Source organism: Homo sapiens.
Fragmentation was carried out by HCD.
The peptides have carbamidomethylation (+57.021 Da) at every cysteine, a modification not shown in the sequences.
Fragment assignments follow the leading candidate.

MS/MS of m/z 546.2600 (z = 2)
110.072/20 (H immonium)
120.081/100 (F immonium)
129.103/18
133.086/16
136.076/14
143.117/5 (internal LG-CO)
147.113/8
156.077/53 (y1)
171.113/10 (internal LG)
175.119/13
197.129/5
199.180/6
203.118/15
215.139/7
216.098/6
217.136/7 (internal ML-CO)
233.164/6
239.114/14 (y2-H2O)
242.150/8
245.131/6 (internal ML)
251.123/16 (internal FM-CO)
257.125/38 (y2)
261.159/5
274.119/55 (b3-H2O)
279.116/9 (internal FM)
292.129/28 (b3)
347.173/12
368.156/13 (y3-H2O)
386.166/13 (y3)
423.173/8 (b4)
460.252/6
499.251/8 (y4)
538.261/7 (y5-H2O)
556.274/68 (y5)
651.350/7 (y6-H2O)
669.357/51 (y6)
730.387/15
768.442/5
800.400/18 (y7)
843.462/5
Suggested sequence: GSFMLGLETH (very likely, 90%)
Modifications: none; Elemental formula: C48H74N12O15S; Theoretical neutral mass: 1090.5117 Da; Precursor error: -5.8 ppm; Protein: COP9 signalosome complex subunit 5 (COPS5, Q92905); Residues: 283-292; Protein's organism: Homo sapiens; Observed mass: 1090.505 Da; Order not shown by the fragments: G1-F3